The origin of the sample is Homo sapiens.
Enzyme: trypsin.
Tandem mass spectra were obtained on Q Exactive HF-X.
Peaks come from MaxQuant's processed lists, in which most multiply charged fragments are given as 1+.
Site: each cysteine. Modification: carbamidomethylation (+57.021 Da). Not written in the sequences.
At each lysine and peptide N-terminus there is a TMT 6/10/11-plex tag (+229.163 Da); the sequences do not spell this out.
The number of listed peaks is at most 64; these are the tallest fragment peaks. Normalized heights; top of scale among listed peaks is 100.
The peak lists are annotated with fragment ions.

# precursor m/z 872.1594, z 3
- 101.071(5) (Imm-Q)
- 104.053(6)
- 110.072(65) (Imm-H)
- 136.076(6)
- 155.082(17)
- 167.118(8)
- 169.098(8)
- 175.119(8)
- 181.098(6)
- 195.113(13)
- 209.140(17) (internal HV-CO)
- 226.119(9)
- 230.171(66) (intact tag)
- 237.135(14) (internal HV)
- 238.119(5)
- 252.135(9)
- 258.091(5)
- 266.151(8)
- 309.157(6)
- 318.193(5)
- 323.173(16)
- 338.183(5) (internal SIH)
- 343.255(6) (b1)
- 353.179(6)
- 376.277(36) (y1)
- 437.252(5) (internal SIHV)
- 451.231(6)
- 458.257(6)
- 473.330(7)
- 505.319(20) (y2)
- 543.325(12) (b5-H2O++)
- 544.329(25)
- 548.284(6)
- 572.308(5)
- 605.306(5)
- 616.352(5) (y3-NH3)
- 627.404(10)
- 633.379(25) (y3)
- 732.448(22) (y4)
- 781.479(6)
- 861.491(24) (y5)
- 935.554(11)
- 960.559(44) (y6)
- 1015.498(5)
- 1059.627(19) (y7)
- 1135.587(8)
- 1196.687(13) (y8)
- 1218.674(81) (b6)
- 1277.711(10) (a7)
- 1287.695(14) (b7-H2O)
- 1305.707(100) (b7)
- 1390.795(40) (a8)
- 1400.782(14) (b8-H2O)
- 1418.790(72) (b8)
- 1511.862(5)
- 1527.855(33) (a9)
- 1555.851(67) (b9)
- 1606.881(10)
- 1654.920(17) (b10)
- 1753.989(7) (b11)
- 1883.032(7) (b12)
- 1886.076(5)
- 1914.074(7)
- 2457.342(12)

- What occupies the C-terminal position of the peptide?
  K (lysine).

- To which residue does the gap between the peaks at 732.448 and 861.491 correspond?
  It works out to 129.043, which fits glutamate (E) (residue mass 129.043).

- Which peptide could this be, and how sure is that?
  IKGCWDSIHVVEVQEK
Reliability: confident, 99%

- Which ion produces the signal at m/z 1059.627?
  At m/z 1059.627: y7, corresponding to the last 7 residues (VVEVQEK), charge 1+.

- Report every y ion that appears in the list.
  y1, y2, y3, y4, y5, y6, y7 and y8.